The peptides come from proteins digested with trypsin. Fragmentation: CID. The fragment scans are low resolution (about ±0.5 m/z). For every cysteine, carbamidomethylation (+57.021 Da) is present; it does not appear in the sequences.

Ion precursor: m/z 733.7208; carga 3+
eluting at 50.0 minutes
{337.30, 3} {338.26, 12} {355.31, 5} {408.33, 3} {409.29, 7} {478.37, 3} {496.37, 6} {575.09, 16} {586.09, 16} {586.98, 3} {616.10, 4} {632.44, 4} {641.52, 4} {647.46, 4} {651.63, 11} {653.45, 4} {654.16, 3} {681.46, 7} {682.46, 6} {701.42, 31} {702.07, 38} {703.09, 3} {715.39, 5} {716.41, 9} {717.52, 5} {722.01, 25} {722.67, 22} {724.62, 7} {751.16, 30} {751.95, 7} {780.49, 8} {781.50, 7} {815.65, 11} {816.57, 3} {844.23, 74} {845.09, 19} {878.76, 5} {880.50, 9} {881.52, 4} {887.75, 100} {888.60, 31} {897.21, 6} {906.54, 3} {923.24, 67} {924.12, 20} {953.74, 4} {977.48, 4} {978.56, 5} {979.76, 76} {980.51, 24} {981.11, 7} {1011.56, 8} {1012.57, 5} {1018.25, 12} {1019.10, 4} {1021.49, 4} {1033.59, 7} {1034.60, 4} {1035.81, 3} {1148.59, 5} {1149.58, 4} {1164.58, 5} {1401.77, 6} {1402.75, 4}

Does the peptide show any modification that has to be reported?
No, none.

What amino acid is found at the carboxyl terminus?
Lysine, symbol K.

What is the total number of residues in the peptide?
The peptide is 20 residues long.

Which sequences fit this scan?
QLLASGEVPGVHMYTLNLEK [99%]

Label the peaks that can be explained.
y7 = 880.50; y8 = 1011.56; y9 = 1148.59; y9^2 = 575.09; y12 = 1401.77; y12^2 = 701.42; y13^2 = 751.16; y14^2 = 815.65; y15^2 = 844.23; y16^2 = 887.75; y17^2 = 923.24; y18^2 = 979.76; b3 = 355.31; b3-18 = 337.30; b3-17 = 338.26; b4-18 = 408.33; b4-17 = 409.29; b5-17 = 496.37; b7-18 = 681.46; b8-18 = 780.49; b11-18 = 1033.59; b13-18^2 = 651.63; b19-18^2 = 1018.25; b12-18^2 or y16-18^3 = 586.09; y7 M+1 = 881.52; y8 M+1 = 1012.57; y9 M+1 = 1149.58; y12 M+1 = 1402.75

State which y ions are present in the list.
y7, y8, y9, y12, y13, y14, y15, y16, y17 and y18.